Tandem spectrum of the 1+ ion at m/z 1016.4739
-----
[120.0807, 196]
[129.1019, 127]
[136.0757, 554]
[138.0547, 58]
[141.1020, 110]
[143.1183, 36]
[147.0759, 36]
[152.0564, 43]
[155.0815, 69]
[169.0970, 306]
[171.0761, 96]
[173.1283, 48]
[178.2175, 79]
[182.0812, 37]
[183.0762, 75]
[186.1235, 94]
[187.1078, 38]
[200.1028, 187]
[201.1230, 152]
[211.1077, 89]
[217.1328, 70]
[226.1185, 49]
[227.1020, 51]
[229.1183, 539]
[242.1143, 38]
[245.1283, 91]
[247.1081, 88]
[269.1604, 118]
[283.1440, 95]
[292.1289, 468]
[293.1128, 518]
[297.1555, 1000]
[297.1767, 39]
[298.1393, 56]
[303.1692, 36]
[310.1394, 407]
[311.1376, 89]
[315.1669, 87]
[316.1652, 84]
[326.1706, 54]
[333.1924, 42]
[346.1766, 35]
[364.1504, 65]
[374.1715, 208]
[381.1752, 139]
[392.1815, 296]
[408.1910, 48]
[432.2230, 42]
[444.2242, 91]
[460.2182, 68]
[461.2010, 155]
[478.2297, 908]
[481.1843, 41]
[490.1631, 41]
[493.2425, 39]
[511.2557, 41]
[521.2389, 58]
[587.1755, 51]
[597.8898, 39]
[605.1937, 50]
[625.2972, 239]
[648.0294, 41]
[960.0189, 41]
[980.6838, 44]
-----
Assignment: EVYFPAQY
P(correct): 0.99
Mods: none; Elemental formula: C50H65N9O14; Monoisotopic mass: 1015.4651 Da; Error: +1.5 ppm; Explained intensity: 59%; Protein's organism: Homo sapiens; Neutral mass: 1015.467 Da
Annotated peaks: 182.0812 y1 +Y, 310.1394 y2 +Q, 381.1752 y3 +A, 478.2297 y4 +P, 625.2972 y5 +F, 229.1183 b2 +EV, 392.1815 b3 +Y, 292.1289 y2-H2O, 460.2182 y4-H2O, 461.2010 y4-NH3, 521.2389 b4-H2O, 201.1230 a2, 297.1555 int. PAQ, 316.1652 int. FPA, 408.1910 int. YFP, 444.2242 int. FPAQ, 120.0807 F immonium, 136.0757 Y immonium

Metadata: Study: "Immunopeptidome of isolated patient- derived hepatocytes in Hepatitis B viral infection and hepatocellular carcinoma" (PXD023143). Organism: Homo sapiens. Recorded for this sample: extract: HLA-I bound peptides (immunoprecipitation). Undigested sample; no protease applied. MS instrument: Orbitrap Fusion Lumos | fragmentation: HCD.